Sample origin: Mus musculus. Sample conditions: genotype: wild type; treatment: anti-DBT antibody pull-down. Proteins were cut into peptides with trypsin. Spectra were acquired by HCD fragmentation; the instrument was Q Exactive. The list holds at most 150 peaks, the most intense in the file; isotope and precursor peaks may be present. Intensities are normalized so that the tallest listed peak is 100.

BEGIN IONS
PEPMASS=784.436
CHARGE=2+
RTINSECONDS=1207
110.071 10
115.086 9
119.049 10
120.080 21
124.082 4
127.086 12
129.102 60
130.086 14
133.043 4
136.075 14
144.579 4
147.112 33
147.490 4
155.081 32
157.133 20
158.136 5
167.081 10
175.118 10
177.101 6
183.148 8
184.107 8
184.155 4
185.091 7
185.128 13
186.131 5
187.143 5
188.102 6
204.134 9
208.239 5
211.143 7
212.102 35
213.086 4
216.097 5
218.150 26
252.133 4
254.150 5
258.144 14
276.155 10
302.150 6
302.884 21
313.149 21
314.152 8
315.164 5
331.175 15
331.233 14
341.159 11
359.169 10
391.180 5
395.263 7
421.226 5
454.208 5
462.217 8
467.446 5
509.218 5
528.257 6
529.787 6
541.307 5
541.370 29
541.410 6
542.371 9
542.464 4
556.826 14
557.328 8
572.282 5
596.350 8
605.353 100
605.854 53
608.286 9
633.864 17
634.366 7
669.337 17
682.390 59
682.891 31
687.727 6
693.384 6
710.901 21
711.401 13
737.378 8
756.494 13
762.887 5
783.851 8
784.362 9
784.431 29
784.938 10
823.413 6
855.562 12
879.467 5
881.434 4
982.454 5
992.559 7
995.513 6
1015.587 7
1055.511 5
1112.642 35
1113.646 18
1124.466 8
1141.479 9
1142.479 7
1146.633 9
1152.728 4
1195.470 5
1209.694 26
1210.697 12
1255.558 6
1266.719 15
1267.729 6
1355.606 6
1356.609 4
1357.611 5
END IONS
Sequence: FGPGPPC[Carbamidomethyl]VSKPLLAK (prob. 99%)
Molecular formula: C73H118N18O18S
Calculated mass: 1566.8592 Da
Explained intensity: 70%
From protein: Titin (Ttn, A2ASS6)
Taxon: Mus musculus
Neutral mass: 1566.857 Da
Peaks accounted for: imm(F) at 120.08, int(GP-CO) at 127.09, y(1)-H2O at 129.10, y(1)-NH3 at 130.09, imm(C(cam)) at 133.04, y(1) at 147.11, int(GP) at 155.08, int(LA-CO) at 157.13, int(LA-CO) 13C at 158.14, a(2) at 177.10, int(PL-CO) at 183.15, int(LA) at 185.13, int(PL) at 211.14, int(GPG) at 212.10, y(2) at 218.15, int(PGP) at 252.13, b(3) at 302.15, a(4) at 331.18, y(3) at 331.23, b(4)-H2O at 341.16, b(4) at 359.17, int(PLLA) at 395.26, int(PPC[Carbamidomethyl]V) at 454.21, int(PGPPC[Carbamidomethyl]) at 509.22, y(5) at 541.37, y(5) 13C at 542.37, y(10)^2+ at 556.83, y(10)^2+ 13C at 557.33, int(PC[Carbamidomethyl]VSK) at 572.28, y(11)-H2O^2+ at 596.35, y(11)^2+ at 605.35, y(11)^2+ 13C at 605.85, int(PGPPC[Carbamidomethyl]V) at 608.29, y(12)^2+ at 633.86, y(12)^2+ 13C at 634.37, int(PPC[Carbamidomethyl]VSK) at 669.34, y(13)^2+ at 682.39, y(13)^2+ 13C at 682.89, y(14)^2+ at 710.90, y(14)^2+ 13C at 711.40, y(7) at 756.49, precursor^2+ at 784.43, precursor^2+ 13C at 784.94, y(8) at 855.56, y(9) at 1015.59, y(10) at 1112.64, y(10) 13C at 1113.65, y(11) at 1209.69, y(11) 13C at 1210.70, y(12) at 1266.72, y(12) 13C at 1267.73